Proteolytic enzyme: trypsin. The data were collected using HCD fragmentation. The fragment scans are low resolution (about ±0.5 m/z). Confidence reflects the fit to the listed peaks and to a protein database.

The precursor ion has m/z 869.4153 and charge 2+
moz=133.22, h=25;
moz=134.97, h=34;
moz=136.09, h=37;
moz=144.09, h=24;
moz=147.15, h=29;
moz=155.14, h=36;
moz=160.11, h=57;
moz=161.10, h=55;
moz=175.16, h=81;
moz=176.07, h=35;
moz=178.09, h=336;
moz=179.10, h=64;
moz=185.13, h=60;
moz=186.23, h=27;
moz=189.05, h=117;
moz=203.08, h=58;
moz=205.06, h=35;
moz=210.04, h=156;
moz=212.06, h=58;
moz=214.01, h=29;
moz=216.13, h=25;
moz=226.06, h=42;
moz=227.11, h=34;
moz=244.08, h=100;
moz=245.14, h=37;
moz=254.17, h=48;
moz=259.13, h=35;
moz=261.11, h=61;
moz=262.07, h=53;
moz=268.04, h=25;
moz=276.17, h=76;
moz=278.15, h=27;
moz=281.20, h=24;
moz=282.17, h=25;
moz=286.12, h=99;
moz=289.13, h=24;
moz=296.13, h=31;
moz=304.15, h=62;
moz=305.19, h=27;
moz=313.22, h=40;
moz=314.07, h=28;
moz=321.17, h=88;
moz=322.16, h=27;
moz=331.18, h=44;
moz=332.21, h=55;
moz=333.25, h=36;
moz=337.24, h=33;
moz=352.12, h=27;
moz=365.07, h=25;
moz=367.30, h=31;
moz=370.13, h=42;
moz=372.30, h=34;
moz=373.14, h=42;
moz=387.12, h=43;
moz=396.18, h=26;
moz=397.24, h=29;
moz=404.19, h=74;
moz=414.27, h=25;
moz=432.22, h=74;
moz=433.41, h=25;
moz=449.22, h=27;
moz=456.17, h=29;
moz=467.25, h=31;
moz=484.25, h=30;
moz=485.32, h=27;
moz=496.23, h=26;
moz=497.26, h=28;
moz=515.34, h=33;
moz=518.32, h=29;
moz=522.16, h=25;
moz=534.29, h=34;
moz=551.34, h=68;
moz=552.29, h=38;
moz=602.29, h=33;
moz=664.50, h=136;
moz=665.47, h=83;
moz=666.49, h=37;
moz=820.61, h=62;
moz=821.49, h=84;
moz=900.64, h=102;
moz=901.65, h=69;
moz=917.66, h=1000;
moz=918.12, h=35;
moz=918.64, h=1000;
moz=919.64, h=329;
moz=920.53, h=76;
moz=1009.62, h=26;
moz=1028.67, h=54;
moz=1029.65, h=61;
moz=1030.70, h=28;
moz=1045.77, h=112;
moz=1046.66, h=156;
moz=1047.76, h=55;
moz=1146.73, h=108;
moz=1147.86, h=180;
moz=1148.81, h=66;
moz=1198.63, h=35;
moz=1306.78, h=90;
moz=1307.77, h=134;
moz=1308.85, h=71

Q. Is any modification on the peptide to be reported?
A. Yes, namely carbamidomethylation on C5.

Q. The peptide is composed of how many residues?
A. 15 residues.

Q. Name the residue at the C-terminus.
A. Arginine, i.e. R.

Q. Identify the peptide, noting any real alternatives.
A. TSDQC(+57.02)TQPGVIFQTR
Conf.: 99%

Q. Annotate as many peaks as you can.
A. {"175.16": "y1", "551.34": "y4", "664.50": "y5", "820.61": "y7", "917.66": "y8", "1045.77": "y9", "1146.73": "y10", "1306.78": "y11", "189.05": "b2", "304.15": "b3", "432.22": "b4", "821.49": "b7", "1028.67": "y9-NH3", "286.12": "b3-H2O", "414.27": "b4-H2O", "900.64": "y8-NH3 or b8-H2O", "433.41": "b4 M+1"}

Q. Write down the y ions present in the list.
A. y1, y4, y5, y7, y8, y9, y10 and y11.

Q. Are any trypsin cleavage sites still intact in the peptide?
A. The peptide contains none.

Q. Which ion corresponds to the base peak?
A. m/z 917.66, ion y8, the last 8 residues (PGVIFQTR), charge 1+.